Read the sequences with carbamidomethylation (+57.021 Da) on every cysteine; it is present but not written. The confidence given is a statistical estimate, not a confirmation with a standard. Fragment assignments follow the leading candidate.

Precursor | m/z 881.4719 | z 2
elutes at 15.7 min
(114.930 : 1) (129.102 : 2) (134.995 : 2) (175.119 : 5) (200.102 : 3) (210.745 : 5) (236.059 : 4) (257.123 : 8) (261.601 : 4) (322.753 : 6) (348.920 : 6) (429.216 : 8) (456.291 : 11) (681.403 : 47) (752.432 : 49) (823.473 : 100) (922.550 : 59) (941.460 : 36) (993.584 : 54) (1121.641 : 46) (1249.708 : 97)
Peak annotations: y1 = 175.119, y4 = 456.291, y7 = 681.403, y8 = 752.432, y9 = 823.473, y10 = 922.550, y11 = 993.584, y12 = 1121.641, y13 = 1249.708, b4 = 257.123, int(AQ) = 200.102
Shortlist:
#1 GGAAQQQQAVAAGPAPALR: high
PTMs: none
Formula: C74H124N26O24
Share of listed intensity explained: 86%
Bond coverage: 10 of 18
From protein: non-specific serine/threonine protein kinase (CHLRE_16g659400v5, A0A2K3CTH4)
Protein positions: 227-245
Protein's organism: Chlamydomonas reinhardtii
Order not shown by the fragments: G1-A4, G13-A15, P16-L18

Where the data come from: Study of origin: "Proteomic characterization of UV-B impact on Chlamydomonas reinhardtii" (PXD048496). The sample was obtained from Chlamydomonas reinhardtii. Cells disrupted with glass beads; membrane-enriched pellet solubilized in SDS/Laemmli, stacked in NuPAGE gel, in-gel trypsin digestion; nanoLC-MS/MS on a C18 column with 120-min gradient, Q Exactive HF, label-free. Sample conditions: material: cells, membrane-enriched pellet; treatment: control (UV-B blocked); time: 16 h; medium: High Salt Medium. The proteins had been digested by trypsin. Spectra were acquired on Q Exactive HF.